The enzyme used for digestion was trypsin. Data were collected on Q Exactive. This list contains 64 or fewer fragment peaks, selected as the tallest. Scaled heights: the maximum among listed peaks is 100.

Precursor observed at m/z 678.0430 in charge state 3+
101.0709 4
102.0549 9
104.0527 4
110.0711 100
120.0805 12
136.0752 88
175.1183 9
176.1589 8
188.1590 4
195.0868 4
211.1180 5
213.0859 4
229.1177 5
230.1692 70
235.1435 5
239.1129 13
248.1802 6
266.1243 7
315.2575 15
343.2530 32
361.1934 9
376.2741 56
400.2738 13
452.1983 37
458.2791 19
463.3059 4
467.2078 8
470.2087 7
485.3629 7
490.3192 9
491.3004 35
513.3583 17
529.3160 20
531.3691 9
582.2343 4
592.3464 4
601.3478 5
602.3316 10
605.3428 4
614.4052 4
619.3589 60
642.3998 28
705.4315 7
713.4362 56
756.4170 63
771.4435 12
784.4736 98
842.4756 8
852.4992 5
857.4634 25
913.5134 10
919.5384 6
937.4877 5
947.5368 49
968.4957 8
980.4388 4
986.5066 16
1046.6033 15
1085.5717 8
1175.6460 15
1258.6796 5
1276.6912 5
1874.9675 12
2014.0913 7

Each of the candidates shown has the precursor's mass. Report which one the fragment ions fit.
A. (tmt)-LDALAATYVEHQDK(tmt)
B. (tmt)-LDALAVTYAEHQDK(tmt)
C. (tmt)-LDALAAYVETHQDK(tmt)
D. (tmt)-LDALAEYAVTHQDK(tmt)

C, which is (tmt)-LDALAAYVETHQDK(tmt). Totals of matched b and y ions: 11 for A, 10 for B, 17 for C and 13 for D.

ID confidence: very strong, 99%
Peaks accounted for:
ion	m/z
imm(Q)	101.0709
imm(E)	102.0549
imm(H)	110.0711
imm(Y)	136.0752
TH-CO internal	211.1180
VE internal	229.1177
intact tag	230.1692
TH internal	239.1129
HQ internal	266.1243
a1	315.2575
b1	343.2530
y1	376.2741
b2	458.2791
y2	491.3004
b3	529.3160
y3-H2O	601.3478
y3-NH3	602.3316
a4	614.4052
y3	619.3589
b4	642.3998
b5	713.4362
y4	756.4170
b6	784.4736
y5	857.4634
a7	919.5384
b7	947.5368
y6-H2O	968.4957
y6	986.5066
b8	1046.6033
y7	1085.5717
b9	1175.6460
b10-H2O	1258.6796
b10	1276.6912